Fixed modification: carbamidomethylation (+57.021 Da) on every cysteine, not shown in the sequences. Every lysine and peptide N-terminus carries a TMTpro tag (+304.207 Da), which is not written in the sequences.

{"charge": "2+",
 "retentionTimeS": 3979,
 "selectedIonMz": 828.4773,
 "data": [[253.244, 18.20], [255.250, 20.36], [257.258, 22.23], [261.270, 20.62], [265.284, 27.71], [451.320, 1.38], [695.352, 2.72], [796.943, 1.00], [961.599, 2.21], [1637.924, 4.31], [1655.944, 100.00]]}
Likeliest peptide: SESSPAQTIK, probability 0.60
Precursor neutral mass: 1654.940 Da
Peak assignments:
- precursor+, 1655.944
- b4+, 695.352
- y6+, 961.599
- y1+, 451.320

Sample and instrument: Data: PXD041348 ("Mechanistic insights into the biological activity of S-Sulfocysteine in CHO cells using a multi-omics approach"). The origin of the sample is Cricetulus griseus. Sample details: run type: fraction series; strain: CHO-K1 GS; material: cells; extract: tryptic peptides, high pH reversed-phase fraction; fraction: fraction 2. The peptides come from proteins digested with trypsin. Source instrument: timsTOF Pro.